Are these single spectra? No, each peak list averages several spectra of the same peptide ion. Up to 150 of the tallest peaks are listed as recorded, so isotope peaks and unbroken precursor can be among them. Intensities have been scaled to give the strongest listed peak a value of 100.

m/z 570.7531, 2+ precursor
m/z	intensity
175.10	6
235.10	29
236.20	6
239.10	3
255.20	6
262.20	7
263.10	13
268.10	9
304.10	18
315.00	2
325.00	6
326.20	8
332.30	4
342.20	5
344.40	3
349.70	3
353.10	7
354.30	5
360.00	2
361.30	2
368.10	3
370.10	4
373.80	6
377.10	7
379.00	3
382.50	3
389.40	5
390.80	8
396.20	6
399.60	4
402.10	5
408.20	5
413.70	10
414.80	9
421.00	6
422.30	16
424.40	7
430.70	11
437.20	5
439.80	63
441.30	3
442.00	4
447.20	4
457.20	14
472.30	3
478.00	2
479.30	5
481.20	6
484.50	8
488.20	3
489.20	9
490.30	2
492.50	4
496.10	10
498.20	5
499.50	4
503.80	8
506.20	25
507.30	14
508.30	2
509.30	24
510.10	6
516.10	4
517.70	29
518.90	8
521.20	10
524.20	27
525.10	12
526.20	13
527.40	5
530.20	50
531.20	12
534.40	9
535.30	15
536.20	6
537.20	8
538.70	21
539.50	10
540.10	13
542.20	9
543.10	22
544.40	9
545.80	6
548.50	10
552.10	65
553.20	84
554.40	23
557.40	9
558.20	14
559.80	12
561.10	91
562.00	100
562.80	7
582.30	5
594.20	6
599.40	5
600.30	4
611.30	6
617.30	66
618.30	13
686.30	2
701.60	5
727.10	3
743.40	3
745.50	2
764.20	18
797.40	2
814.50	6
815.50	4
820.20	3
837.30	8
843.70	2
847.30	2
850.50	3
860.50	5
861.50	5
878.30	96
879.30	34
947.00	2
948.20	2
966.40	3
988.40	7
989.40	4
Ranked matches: {"YVNM[+15.9949]SPEER": "99%"}
Molecular formula: C47H73N13O18S
Cleavages seen: 7 of 8
From protein: Probable catechol O-methyltransferase 1 (SPBC119.03, O42898)
Protein's organism: Schizosaccharomyces pombe
Fragment assignments:
y1+: 175.10
y2+: 304.10
y4+: 530.20
y5+: 617.30
y6+: 764.20
y7+: 878.30
y7++: 439.80
y8++: 489.20
b2+: 263.10
b3+: 377.10
b4+: 524.20
b7+: 837.30
b8+: 966.40
b4-H2O+: 506.20
b5-NH3+: 594.20
a2+: 235.10
precursor-H2O++: 562.00
b4+ isotope: 525.10
y4+ isotope: 531.20
y5+ isotope: 618.30
y7+ isotope: 879.30

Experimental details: The sample is from Schizosaccharomyces pombe. The fragmentation method was CID. Fragment masses are of low resolution, good to about 0.5 m/z.